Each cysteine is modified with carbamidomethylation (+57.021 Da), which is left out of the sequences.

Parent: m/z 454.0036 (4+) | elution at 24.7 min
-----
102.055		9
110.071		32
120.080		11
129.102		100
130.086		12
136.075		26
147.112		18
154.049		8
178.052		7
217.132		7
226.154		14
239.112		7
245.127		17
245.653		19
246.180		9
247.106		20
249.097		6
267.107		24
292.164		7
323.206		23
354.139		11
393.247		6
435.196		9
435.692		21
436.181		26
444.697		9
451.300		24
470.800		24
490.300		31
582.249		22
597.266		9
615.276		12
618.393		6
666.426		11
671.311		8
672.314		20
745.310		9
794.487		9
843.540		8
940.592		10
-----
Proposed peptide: HESVEYKPPKKPFVK
Confidence in the match: 99%
Mass error: -4.5 ppm
Protein match: Ubiquitin carboxyl-terminal hydrolase 15 (USP15, Q9Y4E8)
Order taken from the database: H1-E2, V4-E5, P9-K10
Peak annotations: 102.055 (Imm-E); 110.071 (Imm-H); 120.080 (Imm-F); 129.102 (y1-H2O); 130.086 (y1-NH3); 136.075 (Imm-Y); 147.112 (y1); 217.132 (int. PF-CO); 226.154 (int. KP); 239.112 (a2); 245.127 (int. PF); 245.653 (y4 2+); 246.180 (y2); 249.097 (b2-H2O); 267.107 (b2); 292.164 (int. YK); 323.206 (int. KPP); 354.139 (b3); 393.247 (y3); 435.196 (b4-H2O); 451.300 (int. KPPK); 470.800 (y8 2+); 490.300 (y4); 582.249 (b5); 618.393 (y5); 745.310 (b6); 843.540 (y7); 940.592 (y8)

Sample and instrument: Organism: Homo sapiens. Sample details: strain: HEK293; material: cells; method: SILAC labelling; fraction: 08. Digest: trypsin. The experiment used HCD for fragmentation.